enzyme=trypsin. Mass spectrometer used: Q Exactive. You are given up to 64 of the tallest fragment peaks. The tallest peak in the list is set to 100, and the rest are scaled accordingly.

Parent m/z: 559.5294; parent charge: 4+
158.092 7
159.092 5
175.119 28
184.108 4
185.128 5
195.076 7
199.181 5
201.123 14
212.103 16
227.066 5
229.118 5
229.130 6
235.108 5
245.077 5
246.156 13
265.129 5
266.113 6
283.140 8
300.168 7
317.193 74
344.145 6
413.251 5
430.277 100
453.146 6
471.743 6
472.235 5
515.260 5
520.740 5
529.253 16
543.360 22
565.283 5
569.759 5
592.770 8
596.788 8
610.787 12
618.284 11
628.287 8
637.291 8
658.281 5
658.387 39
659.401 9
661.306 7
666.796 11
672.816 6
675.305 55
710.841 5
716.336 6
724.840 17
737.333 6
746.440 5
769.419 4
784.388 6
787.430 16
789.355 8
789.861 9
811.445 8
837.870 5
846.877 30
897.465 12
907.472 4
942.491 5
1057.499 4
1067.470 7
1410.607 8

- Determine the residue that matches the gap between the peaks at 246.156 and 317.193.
  Delta = 71.037; match: alanine (A) (residue mass 71.037).

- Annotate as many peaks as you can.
  y1-NH3 (158.09), y1 (175.12), a2 (184.11), internal-IA (185.13), b2-NH3 (195.08), internal-EV-CO (201.12), b2 (212.10), internal-ED-H2O (227.07), internal-EV (229.12), y2-NH3 (229.13), internal-ED (245.08), y2 (246.16), b3-H2O (265.13), b3-NH3 (266.11), b3 (283.14), y3-NH3 (300.17), y3 (317.19), internal-VED (344.15), y4-NH3 (413.25), y4 (430.28), internal-C(+57.02)YE (453.15), b10-NH3^2+ (520.74), b10^2+ (529.25), y5 (543.36), b11^2+ (610.79), y6 (658.39), y11-NH3^2+ (661.31), b12-NH3^2+ (666.80), b12^2+ (675.31), b13^2+ (724.84), y7-H2O (769.42), b8 (784.39), y7 (787.43), b14^2+ (789.36), b14^2+ isotope (789.86), b15-H2O^2+ (837.87), b15^2+ (846.88), b9 (897.47), b10 (1057.50)

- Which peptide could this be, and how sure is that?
  NPAGGIHHIC(+57.02)YEVEDIIAAR (confident)

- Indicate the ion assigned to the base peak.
  m/z 430.277 represents y4, namely the last 4 residues (IAAR), charge 1+.